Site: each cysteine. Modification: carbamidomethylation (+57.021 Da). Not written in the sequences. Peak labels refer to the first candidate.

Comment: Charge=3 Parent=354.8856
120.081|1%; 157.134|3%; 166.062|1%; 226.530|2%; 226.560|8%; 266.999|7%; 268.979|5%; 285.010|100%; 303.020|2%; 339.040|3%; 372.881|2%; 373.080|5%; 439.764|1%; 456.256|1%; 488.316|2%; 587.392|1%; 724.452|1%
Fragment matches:
y4: 488.316
y5 +V: 587.392
y6 +H: 724.452
y8 2+ +GP: 439.764
a2: 157.134
Leading candidate: ALGPHVLSIR 0.90
Modified residues: none
Molecular formula: C48H83N15O12
Calculated mass: 1061.6346 Da
Share of listed intensity explained: 6%
Cleavages seen: 4 of 9
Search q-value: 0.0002
From protein: Diphthine--ammonia ligase (FOMPIDRAFT_49117, S8EHP2)
Location: 553-562

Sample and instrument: The sample analysed here came from Fomitopsis pinicola. Digestion was done with trypsin. The spectra were recorded on Orbitrap Exploris 480.